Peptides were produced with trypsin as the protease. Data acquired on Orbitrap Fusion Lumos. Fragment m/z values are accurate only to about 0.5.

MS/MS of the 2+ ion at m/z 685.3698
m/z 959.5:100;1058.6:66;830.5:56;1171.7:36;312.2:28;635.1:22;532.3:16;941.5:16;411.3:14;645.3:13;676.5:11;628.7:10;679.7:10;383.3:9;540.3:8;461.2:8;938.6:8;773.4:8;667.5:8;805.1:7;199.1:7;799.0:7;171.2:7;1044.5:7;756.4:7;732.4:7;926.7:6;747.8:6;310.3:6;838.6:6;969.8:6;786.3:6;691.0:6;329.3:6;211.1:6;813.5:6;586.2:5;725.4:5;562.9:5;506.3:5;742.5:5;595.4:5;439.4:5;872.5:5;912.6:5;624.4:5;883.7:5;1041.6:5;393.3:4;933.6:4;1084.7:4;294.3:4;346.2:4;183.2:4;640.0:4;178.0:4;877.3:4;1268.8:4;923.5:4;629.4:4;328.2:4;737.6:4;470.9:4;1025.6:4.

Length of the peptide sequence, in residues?
Peptide length = 13 residues.

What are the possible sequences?
TPLVEGQIADQAK [secure]

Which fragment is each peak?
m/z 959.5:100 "y9";1058.6:66 "y10";830.5:56 "y8";1171.7:36 "y11";312.2:28 "b3";635.1:22 "y12^2";532.3:16 "y5";941.5:16 "y9-H2O";411.3:14 "b4";645.3:13 "y6";676.5:11 "precursor-H2O^2";628.7:10 "none";679.7:10 "none";383.3:9 "a4";540.3:8 "b5";461.2:8 "y4";938.6:8 "none";773.4:8 "y7";667.5:8 "none";805.1:7 "none";199.1:7 "b2";799.0:7 "none";171.2:7 "a2";1044.5:7 "none";756.4:7 "y7-NH3";732.4:7 "none";926.7:6 "none";747.8:6 "none";310.3:6 "none";838.6:6 "b8";969.8:6 "none";786.3:6 "none";691.0:6 "none";329.3:6 "y3-NH3";211.1:6 "none";813.5:6 "y8-NH3";586.2:5 "none";725.4:5 "b7";562.9:5 "none";506.3:5 "none";742.5:5 "none";595.4:5 "none";439.4:5 "none";872.5:5 "none";912.6:5 "none";624.4:5 "none";883.7:5 "none";1041.6:5 "y10-NH3";393.3:4 "b4-H2O";933.6:4 "none";1084.7:4 "none";294.3:4 "b3-H2O";346.2:4 "y3";183.2:4 "none";640.0:4 "none";178.0:4 "none";877.3:4 "none";1268.8:4 "y12";923.5:4 "none";629.4:4 "none";328.2:4 "y3-H2O";737.6:4 "none";470.9:4 "none";1025.6:4 "none".